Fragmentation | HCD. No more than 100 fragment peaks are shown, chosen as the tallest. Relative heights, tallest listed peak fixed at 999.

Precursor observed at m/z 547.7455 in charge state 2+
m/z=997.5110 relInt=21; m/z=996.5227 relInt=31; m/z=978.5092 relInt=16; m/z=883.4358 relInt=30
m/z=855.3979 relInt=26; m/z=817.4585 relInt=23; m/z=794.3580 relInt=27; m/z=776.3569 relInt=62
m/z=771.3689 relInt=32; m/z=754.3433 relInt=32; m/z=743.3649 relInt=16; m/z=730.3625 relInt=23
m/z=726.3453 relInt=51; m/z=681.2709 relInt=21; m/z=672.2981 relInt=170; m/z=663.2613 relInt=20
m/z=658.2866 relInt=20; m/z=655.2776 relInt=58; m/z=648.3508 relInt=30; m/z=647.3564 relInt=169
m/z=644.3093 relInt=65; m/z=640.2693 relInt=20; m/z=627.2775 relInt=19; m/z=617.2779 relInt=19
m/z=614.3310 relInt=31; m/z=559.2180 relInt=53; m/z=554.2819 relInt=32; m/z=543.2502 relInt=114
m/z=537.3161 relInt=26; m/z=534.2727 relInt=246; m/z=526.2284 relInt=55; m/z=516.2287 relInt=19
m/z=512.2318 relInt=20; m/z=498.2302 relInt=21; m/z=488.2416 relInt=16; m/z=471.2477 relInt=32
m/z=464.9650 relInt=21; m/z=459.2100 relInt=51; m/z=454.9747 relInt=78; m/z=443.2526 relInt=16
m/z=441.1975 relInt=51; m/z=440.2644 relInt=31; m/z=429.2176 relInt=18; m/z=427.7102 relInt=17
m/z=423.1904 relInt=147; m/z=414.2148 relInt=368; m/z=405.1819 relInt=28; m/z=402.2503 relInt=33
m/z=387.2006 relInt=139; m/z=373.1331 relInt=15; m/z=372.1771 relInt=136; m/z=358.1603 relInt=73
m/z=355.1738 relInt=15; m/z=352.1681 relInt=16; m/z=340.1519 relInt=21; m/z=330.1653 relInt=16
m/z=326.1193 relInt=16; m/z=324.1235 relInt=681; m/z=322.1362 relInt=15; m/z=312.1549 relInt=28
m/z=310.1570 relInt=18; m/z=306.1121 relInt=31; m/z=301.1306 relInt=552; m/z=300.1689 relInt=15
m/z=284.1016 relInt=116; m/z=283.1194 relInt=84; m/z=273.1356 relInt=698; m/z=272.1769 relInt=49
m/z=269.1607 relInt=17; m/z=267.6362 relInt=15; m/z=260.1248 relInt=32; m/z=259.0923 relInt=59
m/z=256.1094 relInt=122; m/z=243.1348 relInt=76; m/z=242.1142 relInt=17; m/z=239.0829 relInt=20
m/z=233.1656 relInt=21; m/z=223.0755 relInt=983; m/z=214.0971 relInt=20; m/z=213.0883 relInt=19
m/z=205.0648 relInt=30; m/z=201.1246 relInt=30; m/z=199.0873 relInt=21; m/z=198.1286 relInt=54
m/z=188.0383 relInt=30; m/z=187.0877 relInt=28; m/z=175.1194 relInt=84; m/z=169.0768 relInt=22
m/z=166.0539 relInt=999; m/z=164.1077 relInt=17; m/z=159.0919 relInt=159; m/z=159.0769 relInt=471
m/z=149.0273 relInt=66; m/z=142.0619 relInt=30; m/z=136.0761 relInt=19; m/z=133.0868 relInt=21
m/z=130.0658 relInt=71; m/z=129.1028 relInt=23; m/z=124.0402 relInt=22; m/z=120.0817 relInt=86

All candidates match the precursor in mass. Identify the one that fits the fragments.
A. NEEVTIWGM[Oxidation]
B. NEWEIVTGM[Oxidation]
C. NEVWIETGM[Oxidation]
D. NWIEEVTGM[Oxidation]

D
Matched b and y ions stand at 3 for A, 7 for B, 4 for C and 10 for D.

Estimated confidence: 0.99
Marked peaks: 166.0539 (y1), 223.0755 (y2), 324.1235 (y3), 423.1904 (y4), 681.2709 (y6), 794.3580 (y7), 301.1306 (b2), 414.2148 (b3), 672.2981 (b5), 771.3689 (b6), 159.0769 (y2-CH4SO), 205.0648 (y2-H2O), 260.1248 (y3-CH4SO), 306.1121 (y3-H2O), 405.1819 (y4-H2O), 617.2779 (y6-CH4SO), 663.2613 (y6-H2O), 730.3625 (y7-CH4SO), 776.3569 (y7-H2O), 283.1194 (b2-H2O), 284.1016 (b2-NH3), 526.2284 (b4-NH3), 655.2776 (b5-NH3), 754.3433 (b6-NH3), 855.3979 (b7-NH3), 273.1356 (a2), 644.3093 (a5), 201.1246 (VT internal), 243.1348 (IE internal), 259.0923 (EE internal), 272.1769 (WI-CO internal), 300.1689 (WI internal), 312.1549 (EVT-H2O internal), 330.1653 (EVT internal), 340.1519 (EEV-H2O internal), 358.1603 (EEV internal), 372.1771 (IEE internal), 429.2176 (WIE internal), 459.2100 (EEVT internal), 471.2477 (IEEV internal), 159.0919 (imm(W))